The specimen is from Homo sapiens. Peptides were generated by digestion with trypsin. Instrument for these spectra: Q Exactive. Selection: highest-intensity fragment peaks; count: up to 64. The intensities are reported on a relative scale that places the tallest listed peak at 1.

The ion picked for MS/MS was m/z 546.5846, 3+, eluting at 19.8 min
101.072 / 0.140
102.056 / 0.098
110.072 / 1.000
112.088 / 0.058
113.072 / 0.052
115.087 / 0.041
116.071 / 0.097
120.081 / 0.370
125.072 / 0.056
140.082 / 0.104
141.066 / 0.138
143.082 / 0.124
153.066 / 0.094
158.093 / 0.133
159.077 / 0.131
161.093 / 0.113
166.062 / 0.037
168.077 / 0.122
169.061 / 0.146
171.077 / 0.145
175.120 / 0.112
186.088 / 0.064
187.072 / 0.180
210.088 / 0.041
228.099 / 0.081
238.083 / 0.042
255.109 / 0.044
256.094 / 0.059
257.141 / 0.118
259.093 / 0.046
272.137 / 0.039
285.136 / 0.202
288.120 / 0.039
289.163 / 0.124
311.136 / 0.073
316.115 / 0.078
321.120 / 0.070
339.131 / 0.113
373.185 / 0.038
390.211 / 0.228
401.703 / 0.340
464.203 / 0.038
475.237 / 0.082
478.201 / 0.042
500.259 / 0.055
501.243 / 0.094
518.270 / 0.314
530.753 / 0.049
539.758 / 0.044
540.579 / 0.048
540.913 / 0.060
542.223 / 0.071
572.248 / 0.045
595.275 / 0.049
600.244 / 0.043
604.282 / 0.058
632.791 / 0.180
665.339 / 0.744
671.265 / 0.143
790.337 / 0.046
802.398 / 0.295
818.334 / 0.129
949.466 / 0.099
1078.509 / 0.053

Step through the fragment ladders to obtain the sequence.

The precursor, m/z 546.5846 with charge state 3+, has neutral mass 1636.732 Da.

y series | from C-terminus | start H2O + H+ (19.018):
y1 175.120: +156.102 = R
y 289.163: +114.043 = a gap consistent with N, or G + G
y 390.211: +101.048 = T
y 518.270: +128.059 = Q
y 665.339: +147.069 = F
y 802.398: +137.059 = H
y 949.466: +147.068 = F
y 1078.509: +129.043 = E
Subtracting the last y ion from MH+: 559.23 = an unassigned stretch

Reading, N- to C-terminus: <gap 559.23>EFHFQT<gap 114.043>R (unresolved stretches are given as masses).

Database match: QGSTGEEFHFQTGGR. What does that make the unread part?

QGSTGE weighs 559.224, for the gap of 559.23.
GG weighs 114.043, for the gap of 114.043.
Peptide mass: 1636.723 Da (calculated).

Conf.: very high
Marked peaks:
a1 101.072
E immonium 102.056
H immonium 110.072
R-NH3 immonium 112.088
F immonium 120.081
int. TG-H2O 141.066
a2 158.093
int. TG 159.077
b2-H2O 168.077
b2-NH3 169.061
y1 175.120
b2 186.088
int. GE 187.072
b3-H2O 255.109
b3-NH3 256.094
int. FH-CO 257.141
int. EE 259.093
y3-NH3 272.137
int. FH 285.136
int. TGE 288.120
y3 289.163
int. GEE 316.115
y4-NH3 373.185
y4 390.211
y7^2 401.703
y8^2 475.237
b9-H2O^2 478.201
y5-H2O 500.259
y5-NH3 501.243
y5 518.270
y9-H2O^2 530.753
y9^2 539.758
parent-H2O^3 540.579
parent-NH3^3 540.913
b6-H2O 542.223
y10-H2O^2 595.275
y10^2 604.282
y11^2 632.791
y6 665.339
b7-H2O 671.265
y7 802.398
b8-H2O 818.334
y8 949.466
y9 1078.509